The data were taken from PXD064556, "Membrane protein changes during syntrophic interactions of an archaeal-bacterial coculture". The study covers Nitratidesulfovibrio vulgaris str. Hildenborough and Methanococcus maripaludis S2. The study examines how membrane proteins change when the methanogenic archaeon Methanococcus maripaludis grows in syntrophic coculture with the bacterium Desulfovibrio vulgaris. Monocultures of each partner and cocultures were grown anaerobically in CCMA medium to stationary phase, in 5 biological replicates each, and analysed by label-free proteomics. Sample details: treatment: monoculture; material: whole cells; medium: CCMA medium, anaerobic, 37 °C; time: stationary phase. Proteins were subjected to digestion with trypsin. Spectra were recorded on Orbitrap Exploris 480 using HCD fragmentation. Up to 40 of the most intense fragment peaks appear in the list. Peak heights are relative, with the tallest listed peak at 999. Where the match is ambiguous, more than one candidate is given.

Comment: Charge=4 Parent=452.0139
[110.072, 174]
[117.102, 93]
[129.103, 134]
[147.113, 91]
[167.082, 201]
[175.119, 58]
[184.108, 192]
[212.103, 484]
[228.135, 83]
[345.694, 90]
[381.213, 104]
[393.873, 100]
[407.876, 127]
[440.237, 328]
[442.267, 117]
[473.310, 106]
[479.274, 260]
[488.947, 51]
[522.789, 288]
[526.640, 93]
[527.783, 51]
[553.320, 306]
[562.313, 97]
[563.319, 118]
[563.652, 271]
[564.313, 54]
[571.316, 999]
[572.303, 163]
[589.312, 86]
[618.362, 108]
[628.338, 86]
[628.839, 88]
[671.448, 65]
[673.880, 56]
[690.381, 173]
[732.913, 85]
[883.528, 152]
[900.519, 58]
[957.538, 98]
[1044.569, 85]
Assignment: VQLTQHSKPDVVVNIK, probability 99%
Mods: none
Calculated mass: 1804.0207 Da
Matched intensity: 21%
Bond coverage: 8 of 15
Protein match: Desulfoferrodoxin, ferrous iron-binding site (rbo, Q6LY36)
Observed mass: 1804.026 Da
Ions assigned:
m/z 110.072: immonium H
m/z 129.103: y1-H2O
m/z 147.113: y1
m/z 228.135: b2
m/z 442.267: b4
m/z 473.310: y4
m/z 488.947: y13^3
m/z 526.640: y14^3
m/z 618.362: y11^2
m/z 671.448: y6
m/z 673.880: y12-NH3^2
m/z 732.913: y13^2
m/z 883.528: y8